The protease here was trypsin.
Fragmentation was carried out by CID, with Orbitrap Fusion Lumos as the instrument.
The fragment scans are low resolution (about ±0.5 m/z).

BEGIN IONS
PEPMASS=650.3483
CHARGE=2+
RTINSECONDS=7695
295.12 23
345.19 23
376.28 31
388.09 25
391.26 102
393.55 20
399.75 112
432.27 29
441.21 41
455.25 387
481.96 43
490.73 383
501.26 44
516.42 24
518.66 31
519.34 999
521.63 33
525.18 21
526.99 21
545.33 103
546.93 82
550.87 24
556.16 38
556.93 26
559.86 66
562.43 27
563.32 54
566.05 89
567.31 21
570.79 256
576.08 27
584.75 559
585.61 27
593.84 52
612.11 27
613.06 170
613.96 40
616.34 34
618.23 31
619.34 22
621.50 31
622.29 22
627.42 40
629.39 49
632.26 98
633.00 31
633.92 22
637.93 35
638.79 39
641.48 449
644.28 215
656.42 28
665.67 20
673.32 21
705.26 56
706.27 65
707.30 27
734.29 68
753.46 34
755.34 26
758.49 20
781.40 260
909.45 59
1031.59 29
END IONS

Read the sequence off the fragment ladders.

Precursor m/z 650.3483, charge 2+, neutral mass 1298.682 Da.

Reading the y ions from the C-terminus, with water plus a proton (19.018) as the start:
y 391.26: +372.24 = maybe W + W
y 519.34: +128.08 = Q
y 656.42: +137.08 = H
y 755.34: +98.92 = V
Step from the final y ion to the whole peptide (MH+): 544.35 = a gap that could be E + W, after taking off the terminal +229.16

b ions: N-terminus first, starting mass one proton (1.007):
b1 345.19: +344.18 = D with the terminal +229.16
b2 432.27: +87.08 = S
b3 545.33: +113.06 = L/I
b4 644.28: +98.95 = V
b5 781.40: +137.12 = H
b6 909.45: +128.05 = Q
Remainder from the last b ion to MH+ minus water: 372.23 = maybe W + W

Partial sequence: [TMT6plex]-DSLVHQ{372.24}. I and L are not distinguished.

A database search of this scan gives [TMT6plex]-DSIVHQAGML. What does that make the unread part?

372.24 = AGML (calculated 372.183)
Total: 1298.686 Da calculated, 1298.682 Da from the precursor.

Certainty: very strong
Interpreted peaks:
* 391.26 = y_4+
* 519.34 = y_5+
* 656.42 = y_6+
* 755.34 = y_7+
* 345.19 = b_1+
* 432.27 = b_2+
* 545.33 = b_3+
* 644.28 = b_4+
* 781.40 = b_5+
* 909.45 = b_6+
* 455.25 = b_6++
* 490.73 = b_7++
* 584.75 = b_9++
* 616.34 = a_4+
* 641.48 = precursor-H2O++